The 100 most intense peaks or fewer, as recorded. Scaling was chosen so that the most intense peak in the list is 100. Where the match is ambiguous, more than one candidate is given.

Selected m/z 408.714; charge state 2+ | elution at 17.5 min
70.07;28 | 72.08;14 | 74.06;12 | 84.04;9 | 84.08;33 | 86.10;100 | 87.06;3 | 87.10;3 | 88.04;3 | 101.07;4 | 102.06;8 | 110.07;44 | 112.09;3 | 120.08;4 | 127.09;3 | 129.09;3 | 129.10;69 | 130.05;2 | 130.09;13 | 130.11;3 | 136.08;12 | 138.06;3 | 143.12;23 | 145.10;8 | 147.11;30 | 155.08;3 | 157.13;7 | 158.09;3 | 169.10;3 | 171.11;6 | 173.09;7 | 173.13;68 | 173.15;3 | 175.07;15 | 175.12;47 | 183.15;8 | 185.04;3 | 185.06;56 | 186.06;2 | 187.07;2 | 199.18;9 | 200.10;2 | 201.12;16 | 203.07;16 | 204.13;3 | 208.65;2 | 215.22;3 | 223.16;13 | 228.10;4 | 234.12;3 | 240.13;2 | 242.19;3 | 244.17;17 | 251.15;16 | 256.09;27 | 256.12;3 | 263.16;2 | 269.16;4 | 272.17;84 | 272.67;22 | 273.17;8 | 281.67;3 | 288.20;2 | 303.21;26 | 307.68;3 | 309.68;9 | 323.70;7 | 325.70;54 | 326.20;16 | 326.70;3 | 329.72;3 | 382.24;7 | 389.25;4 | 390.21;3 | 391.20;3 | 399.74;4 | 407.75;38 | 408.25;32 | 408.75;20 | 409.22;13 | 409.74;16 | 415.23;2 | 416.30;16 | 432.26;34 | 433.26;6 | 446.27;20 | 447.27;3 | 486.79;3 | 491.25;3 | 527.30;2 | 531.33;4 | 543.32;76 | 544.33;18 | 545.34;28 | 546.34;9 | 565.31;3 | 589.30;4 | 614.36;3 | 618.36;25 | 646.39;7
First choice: DSAPGTIR
Match probability: 0.99
Lower-ranked matches: n/a
Mods: none
Chemical formula: C33H57N11O13
Monoisotopic mass: 815.4137 Da
Explained intensity: 38%
Bonds covered: 6 of 7
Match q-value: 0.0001
From protein: Nucleoside diphosphate kinase (A0A7M7GFR3)
Location: 179-186
Taxon: Nasonia vitripennis
Ions assigned: imm L/I 86.10, y5^2 272.17, y5 543.32, b2-H2O 185.06, y1 175.12, imm P 70.07, b3-H2O 256.09, y5^2 13C 272.67, y4 446.27, y5 13C 544.33, b2 203.07, a2 175.07, imm T 74.06, y5^2 13C2 273.17, y3 389.25, a1 88.04, y6 614.36, y1-NH3 158.09, imm R-NH3 112.09, y6^2 307.68, imm L/I 13C 87.10, y5-H2O^2 263.16, b2-H2O 13C 186.06, y2 288.20

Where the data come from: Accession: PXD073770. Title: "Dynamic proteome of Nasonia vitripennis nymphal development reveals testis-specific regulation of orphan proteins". The specimen is from Nasonia vitripennis. Digested with trypsin. Data acquired on Q Exactive HF.